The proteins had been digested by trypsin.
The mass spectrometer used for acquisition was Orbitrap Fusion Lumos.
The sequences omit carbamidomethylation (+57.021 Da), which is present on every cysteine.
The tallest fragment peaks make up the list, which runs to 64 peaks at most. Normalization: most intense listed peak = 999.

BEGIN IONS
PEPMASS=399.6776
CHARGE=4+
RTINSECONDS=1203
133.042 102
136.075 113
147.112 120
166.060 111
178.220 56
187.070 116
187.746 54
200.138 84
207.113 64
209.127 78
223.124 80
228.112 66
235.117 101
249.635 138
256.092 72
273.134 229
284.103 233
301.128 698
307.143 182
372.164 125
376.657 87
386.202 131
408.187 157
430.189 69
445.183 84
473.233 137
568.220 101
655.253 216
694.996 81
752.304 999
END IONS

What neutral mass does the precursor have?
Computed: 1594.681 Da. Method: (m/z − 1.00728) × 4.

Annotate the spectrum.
{"147.11": "y1", "307.14": "y2", "408.19": "y3", "568.22": "y4", "655.25": "y5", "752.30": "y6", "376.66": "y6(2+)", "445.18": "y7(2+)", "200.14": "b2", "386.20": "b4", "473.23": "b5", "228.11": "b5-18(2+)", "187.07": "internal AD", "235.12": "internal HP", "273.13": "internal YH-28", "301.13": "internal YH", "372.16": "internal AYH", "133.04": "imm(C(cam))", "136.08": "imm(Y)"}

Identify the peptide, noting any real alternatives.
AKADSAYHPSCTCK [high]

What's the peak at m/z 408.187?
Assignment for m/z 408.187: y3, i.e. the last 3 residues (TCK), charge 1+.

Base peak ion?
m/z 752.304 represents y6, namely the last 6 residues (PSCTCK), charge 1+.

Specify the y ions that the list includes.
y1, y2, y3, y4, y5, y6 and y7.